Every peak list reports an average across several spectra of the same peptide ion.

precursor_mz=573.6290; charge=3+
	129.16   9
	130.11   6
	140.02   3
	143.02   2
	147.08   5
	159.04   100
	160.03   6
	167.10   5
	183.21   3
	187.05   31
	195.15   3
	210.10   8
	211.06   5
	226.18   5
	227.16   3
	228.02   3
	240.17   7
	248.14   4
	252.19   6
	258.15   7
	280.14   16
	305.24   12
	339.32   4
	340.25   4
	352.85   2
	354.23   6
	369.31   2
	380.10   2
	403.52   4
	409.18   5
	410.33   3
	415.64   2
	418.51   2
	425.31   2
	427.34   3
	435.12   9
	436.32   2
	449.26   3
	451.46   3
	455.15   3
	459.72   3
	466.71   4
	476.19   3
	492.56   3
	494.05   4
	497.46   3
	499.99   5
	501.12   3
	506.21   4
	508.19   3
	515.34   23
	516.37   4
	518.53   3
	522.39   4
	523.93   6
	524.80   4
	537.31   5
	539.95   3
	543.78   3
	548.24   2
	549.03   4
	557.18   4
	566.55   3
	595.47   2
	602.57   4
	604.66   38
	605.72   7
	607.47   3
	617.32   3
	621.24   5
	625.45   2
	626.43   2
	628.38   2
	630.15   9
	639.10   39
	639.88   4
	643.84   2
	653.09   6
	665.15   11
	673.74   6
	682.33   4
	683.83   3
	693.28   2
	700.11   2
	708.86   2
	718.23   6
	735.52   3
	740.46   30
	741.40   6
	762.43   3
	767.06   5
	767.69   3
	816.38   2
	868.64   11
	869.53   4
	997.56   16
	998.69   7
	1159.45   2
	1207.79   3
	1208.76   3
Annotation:
y(1)-H2O	129.16
y(1)	147.08
a(2)	159.04
b(2)	187.05
b(3)-H2O	240.17
y(2)	248.14
b(3)	258.15
y(3)	305.24
y(8)²⁺	435.12
y(5)	515.34
y(5) isotope	516.37
y(11)²⁺	604.66
y(12)-H3PO4²⁺	639.10
y(7)	740.46
y(7) isotope	741.40
y(8)	868.64
y(8) isotope	869.53
y(9)	997.56
y(9) isotope	998.69
y(11)	1207.79
Interpretation: SVASS(+79.97)PIEKPQPIGTK (moderate, 75%); or SVAS(+79.97)SPIEKPQPIGTK (very low, 20%)
The doubt is over which residue is modified.

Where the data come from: This one is from Zea mays. Precursor fragmentation: HCD. Low-resolution MS/MS; allow 0.5 m/z on fragment masses.